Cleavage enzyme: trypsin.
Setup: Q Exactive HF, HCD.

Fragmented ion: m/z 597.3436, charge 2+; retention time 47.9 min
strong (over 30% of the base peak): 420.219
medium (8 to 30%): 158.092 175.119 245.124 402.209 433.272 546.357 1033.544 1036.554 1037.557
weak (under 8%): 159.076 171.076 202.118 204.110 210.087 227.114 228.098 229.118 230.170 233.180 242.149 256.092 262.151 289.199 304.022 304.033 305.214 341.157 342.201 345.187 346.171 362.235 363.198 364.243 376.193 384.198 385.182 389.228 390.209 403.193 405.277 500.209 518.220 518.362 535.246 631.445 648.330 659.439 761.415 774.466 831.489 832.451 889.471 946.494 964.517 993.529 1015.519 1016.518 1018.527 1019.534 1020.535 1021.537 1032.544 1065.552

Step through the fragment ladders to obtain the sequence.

From precursor m/z 597.3436 and charge 2+, the neutral mass comes to 1192.673 Da.

y ions, from the C-terminus, starting at water plus a proton (19.018):
y1 175.119: +156.101 = R
y2 262.151: +87.032 = S
y3 363.198: +101.047 = T
y4 420.219: +57.021 = G
y5 535.246: +115.027 = D
y6 648.330: +113.084 = L/I
y7 761.415: +113.085 = L/I
y8 832.451: +71.036 = A
MH+ - last y ion: 361.23 = G with the terminal +304.21

b-ion series, N-terminus onward, starting at 1.007 (a proton):
b1 362.235: +361.228 = G with the terminal +304.21
b2 433.272: +71.037 = A
b3 546.357: +113.085 = L/I
b4 659.439: +113.082 = L/I
b5 774.466: +115.027 = D
b6 831.489: +57.023 = G
Gap from the last b ion to MH+ - H2O: 344.18 = an unresolved gap

matched_peptide = [+304.2071]-GALLDGTSR; calculated_mass = 1192.674 Da. The mass differences alone cannot distinguish L from I.

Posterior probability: 0.99
Annotated peaks: 158.092: y1-NH3+, 159.076: int. GT, 175.119: y1+, 229.118: int. LD, 245.124: y2-NH3+, 262.151: y2+, 305.214: cleaved tag, 342.201: int. LLD, 345.187: y3-H2O+, 346.171: y3-NH3+, 362.235: b1+, 363.198: y3+, 402.209: y4-H2O+, 403.193: y4-NH3+, 405.277: a2+, 420.219: y4+, 433.272: b2+, 518.220: y5-NH3+, 518.362: a3+, 535.246: y5+, 546.357: b3+, 631.445: a4+, 648.330: y6+, 659.439: b4+, 761.415: y7+, 774.466: b5+, 831.489: b6+, 832.451: y8+